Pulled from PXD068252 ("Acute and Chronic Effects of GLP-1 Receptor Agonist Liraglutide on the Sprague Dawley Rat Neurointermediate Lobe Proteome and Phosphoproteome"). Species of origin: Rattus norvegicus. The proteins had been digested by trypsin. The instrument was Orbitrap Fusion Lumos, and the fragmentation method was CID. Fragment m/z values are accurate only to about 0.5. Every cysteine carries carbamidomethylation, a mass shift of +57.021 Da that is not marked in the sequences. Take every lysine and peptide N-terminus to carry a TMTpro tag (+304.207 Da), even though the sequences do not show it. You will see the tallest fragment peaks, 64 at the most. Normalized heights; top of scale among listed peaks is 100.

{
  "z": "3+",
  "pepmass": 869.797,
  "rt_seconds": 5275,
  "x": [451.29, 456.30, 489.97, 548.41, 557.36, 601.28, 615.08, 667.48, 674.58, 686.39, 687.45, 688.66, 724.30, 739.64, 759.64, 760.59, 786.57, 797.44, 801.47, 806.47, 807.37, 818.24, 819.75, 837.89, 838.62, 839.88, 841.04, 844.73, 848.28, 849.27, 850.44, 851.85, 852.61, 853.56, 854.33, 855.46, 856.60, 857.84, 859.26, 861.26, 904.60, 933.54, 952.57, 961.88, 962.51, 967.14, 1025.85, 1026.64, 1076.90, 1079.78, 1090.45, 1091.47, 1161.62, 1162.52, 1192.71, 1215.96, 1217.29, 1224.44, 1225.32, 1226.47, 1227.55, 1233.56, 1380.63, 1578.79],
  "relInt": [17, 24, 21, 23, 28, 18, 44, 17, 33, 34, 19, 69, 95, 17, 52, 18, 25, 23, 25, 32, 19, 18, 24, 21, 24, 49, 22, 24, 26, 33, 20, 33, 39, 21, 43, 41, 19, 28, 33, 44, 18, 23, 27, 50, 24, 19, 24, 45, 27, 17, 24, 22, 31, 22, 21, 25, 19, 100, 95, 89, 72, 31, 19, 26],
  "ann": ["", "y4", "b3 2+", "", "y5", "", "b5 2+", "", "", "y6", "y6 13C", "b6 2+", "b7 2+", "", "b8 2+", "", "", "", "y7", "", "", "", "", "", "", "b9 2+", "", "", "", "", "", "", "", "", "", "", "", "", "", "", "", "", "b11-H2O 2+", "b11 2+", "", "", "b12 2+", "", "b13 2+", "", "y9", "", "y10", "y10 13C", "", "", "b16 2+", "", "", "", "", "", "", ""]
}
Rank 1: KLQSYFAACEDETPAIR
ID confidence: 99%
Also possible: none found
Theoretical neutral mass: 2606.3660 Da
Share of listed intensity explained: 33%
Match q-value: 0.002
From protein: Pleckstrin homology domain-containing family M member 2 (Plekhm2, D4A932)
Position in protein: 20-36
Order not shown by the fragments: K1-Q3, S4-Y5, P14-I16